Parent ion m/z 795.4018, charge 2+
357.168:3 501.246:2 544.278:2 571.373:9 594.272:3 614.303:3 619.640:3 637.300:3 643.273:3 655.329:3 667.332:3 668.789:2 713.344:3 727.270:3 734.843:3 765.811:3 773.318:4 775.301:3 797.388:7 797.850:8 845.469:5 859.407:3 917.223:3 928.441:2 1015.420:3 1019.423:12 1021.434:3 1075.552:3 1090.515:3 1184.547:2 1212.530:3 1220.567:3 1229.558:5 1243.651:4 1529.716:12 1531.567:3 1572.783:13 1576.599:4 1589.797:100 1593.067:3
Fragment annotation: y5+ at 571.37, y7+ at 845.47, y9+ at 1090.52, b5+ at 614.30, b8+ at 1019.42, b10+ at 1229.56, b10-NH3+ at 1212.53, b12-H2O++ at 713.34, p+ at 1589.80
Assignment: KELENMC(cam)NPIITK
Chance of being right: 90%
Formula: C67H116N18O22S2; Monoisotopic mass: 1588.7953 Da; Error: -3.9 ppm; Explained intensity: 54%; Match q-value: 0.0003; Precursor neutral mass: 1588.789 Da; Order not fixed by the main ion series: K1-E4, C7-N8, P9-I10, I11-K13

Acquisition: Biological source: Mus musculus. Conditions of this sample: material: sperm from caudal epididymis; time: 8 weeks old; multiplexed genotypes: Tmem232 knockout and wild type. Cleavage enzyme: trypsin. Acquired on timsTOF Pro. Peaks come from MaxQuant's processed lists, in which most multiply charged fragments are given as 1+.